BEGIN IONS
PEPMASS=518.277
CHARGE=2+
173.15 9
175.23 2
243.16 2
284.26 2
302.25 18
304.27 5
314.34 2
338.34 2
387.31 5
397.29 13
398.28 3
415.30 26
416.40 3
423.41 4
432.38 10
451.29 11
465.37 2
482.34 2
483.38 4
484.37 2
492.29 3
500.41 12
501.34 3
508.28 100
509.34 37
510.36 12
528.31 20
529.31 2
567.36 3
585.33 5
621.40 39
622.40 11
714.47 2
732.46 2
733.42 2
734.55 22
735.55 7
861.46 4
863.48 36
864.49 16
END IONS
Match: TAELLGFER
Estimated confidence: very strong
Modified residues: none
Calculated mass: 1034.5397 Da
Share of listed intensity explained: 83%
Bonds covered: 7 of 8
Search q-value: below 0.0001
Fragment matches:
175.23	y(1)
304.27	y(2)
451.29	y(3)
508.28	y(4)
621.40	y(5)
734.55	y(6)
863.48	y(7)
432.38	y(7)^2
173.15	b(2)
302.25	b(3)
415.30	b(4)
528.31	b(5)
585.33	b(6)
732.46	b(7)
861.46	b(8)
423.41	y(7)-18^2
397.29	b(4)-18
567.36	b(6)-18
714.47	b(7)-18
387.31	a(4)
500.41	a(5)
416.40	b(4) iso1
529.31	b(5) iso1
622.40	y(5) iso1
735.55	y(6) iso1
864.49	y(7) iso1

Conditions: Species listed for the study: Bathymodiolus thermophilus and Bathymodiolus azoricus. The sample: material: gill tissue. The digesting enzyme was trypsin. Low-resolution MS/MS; allow 0.5 m/z on fragment masses.